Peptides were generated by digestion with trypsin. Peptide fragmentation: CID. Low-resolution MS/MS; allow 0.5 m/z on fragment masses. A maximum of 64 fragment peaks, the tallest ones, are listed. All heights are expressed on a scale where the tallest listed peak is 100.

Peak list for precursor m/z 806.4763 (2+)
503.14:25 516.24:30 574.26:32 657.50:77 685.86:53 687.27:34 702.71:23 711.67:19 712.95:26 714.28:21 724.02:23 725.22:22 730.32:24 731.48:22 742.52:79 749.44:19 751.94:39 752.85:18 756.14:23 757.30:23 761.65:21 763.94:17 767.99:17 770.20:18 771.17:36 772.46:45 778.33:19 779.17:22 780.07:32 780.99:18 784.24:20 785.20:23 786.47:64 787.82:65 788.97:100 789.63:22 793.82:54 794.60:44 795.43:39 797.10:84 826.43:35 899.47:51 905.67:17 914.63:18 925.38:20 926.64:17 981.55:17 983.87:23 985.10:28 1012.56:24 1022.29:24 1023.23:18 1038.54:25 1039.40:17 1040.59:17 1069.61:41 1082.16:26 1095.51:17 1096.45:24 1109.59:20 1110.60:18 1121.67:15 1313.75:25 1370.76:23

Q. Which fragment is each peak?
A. y5 at 503.14 | y6 +A at 574.26 | y7 +L at 687.27 | y8 +V at 786.47 | y9 +L at 899.47 | y10 +L at 1012.56 | y11 +G at 1069.61 | y13 +PF at 1313.75 | y13(2+) at 657.50 | y14 +G at 1370.76 | y14(2+) at 685.86 | y15(2+) +L at 742.52 | b9 at 826.43 | b10 +V at 925.38 | b11 +L at 1038.54 | b12 +A at 1109.59 | p-H2O(2+) at 797.10 | b11+i at 1039.40

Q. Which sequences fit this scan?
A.
1. GALGPFGLLVLADGALK (confidence 99%)

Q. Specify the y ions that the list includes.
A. y5, y6, y7, y8, y9, y10, y11, y13, y14 and y15.

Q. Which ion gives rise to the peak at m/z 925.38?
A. m/z: 925.38 | Ion: b10 | Description: the first 10 residues (GALGPFGLLV), charge 1+

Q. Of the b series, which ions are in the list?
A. b9, b10, b11 and b12.

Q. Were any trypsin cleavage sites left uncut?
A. None present.